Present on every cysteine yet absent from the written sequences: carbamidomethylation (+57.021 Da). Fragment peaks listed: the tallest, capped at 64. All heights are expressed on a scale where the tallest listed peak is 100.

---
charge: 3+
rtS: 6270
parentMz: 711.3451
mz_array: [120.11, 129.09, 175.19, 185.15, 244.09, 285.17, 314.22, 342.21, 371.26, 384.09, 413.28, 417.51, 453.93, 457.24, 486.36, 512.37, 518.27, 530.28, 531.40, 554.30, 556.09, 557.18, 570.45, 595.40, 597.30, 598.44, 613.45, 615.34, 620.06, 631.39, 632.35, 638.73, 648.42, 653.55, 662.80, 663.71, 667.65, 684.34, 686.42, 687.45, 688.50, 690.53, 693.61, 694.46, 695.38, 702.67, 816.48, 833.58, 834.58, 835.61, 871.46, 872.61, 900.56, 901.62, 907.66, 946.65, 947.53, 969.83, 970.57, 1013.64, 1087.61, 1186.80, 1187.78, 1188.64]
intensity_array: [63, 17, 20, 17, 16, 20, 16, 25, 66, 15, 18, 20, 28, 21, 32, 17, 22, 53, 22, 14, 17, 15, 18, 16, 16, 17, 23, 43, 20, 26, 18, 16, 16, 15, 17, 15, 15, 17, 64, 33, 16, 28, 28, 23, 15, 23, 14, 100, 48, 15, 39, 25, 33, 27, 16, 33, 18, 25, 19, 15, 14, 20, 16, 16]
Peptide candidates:
- TDPGFIDPEDVLFAEDPVR - 0.99
Precursor mass error: +1.2 ppm | Bond coverage: 10 of 18 | Protein match: Enoyl-CoA hydratase/isomerase family protein (TGME49_294190, A0A125YR83) | Protein's organism: Toxoplasma gondii | Precursor neutral mass: 2131.013 Da
Assigned peaks:
ion	m/z
Imm-F	120.11
y_1+	175.19
b_3+	314.22
b_4+ or y_3+	371.26
y_7++	417.51
y_4+	486.36
b_5+	518.27
b_6-H2O+	613.45
y_5+	615.34
b_6+	631.39
y_6+	686.42
y_6+ isotope	687.45
y_7-NH3+	816.48
y_7+	833.58
y_7+ isotope	834.58
y_8+	946.65
y_8+ isotope	947.53
b_18-H2O++	970.57
b_10+	1087.61

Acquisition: Sample species: Toxoplasma gondii. Peptides were generated by digestion with trypsin. What were the spectra measured on? Orbitrap Eclipse. Expect fragment mass errors of up to 0.5 m/z.